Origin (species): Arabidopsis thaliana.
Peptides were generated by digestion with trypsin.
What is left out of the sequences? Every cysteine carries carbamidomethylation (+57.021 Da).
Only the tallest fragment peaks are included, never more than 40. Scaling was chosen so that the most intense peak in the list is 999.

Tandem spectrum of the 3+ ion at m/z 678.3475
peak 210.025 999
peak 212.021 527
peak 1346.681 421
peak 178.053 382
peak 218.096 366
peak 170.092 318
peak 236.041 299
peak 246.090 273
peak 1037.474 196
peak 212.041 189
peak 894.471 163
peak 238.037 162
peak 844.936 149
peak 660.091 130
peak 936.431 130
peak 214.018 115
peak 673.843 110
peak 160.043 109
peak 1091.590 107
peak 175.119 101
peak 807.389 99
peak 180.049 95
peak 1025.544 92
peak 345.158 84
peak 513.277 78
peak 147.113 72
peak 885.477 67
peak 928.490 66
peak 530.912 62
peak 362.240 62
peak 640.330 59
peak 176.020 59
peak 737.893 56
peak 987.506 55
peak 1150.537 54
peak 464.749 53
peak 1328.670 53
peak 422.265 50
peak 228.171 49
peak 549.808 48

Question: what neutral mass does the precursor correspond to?
Neutral mass: 2032.021 Da; formula: (m/z − 1.00728) × 3.

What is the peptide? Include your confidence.
NMVDVKPVITEESNDKSK
Match confidence: secure, 99%

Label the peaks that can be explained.
- 1346.681: y(12)
- 218.096: a(2)
- 246.090: b(2)
- 1037.474: y(9)
- 894.471: y(16)++
- 844.936: y(15)++
- 936.431: y(8)
- 673.843: y(12)++
- 807.389: y(7)
- 345.158: b(3)
- 147.113: y(1)
- 885.477: y(16)-H2O++
- 362.240: y(3)
- 640.330: y(17)+++
- 737.893: y(13)++
- 1328.670: y(12)-H2O